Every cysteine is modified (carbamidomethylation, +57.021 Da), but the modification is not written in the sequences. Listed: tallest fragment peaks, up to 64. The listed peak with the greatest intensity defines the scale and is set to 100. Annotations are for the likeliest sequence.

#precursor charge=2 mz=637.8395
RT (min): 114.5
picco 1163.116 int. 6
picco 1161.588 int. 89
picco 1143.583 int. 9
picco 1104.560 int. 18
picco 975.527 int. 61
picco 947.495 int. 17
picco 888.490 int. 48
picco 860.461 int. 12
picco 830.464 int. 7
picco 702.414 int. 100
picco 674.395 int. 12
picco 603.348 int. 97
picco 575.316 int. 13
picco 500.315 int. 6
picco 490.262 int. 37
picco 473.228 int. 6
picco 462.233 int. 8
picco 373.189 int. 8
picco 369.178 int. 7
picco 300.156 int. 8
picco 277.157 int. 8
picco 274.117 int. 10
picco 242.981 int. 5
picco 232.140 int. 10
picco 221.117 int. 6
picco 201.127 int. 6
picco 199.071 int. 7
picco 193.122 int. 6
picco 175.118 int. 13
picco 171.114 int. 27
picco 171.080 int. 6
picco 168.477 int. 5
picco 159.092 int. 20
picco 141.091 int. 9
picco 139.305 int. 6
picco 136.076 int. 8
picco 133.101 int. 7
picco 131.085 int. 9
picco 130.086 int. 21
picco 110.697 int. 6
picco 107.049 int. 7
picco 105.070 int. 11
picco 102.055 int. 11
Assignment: none found

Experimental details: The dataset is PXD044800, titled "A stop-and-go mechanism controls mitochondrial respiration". Sampled organism(s): Saccharomyces cerevisiae. Conditions of this sample: material: mitochondria. Enzyme: trypsin. Data acquired on Orbitrap Exploris 480.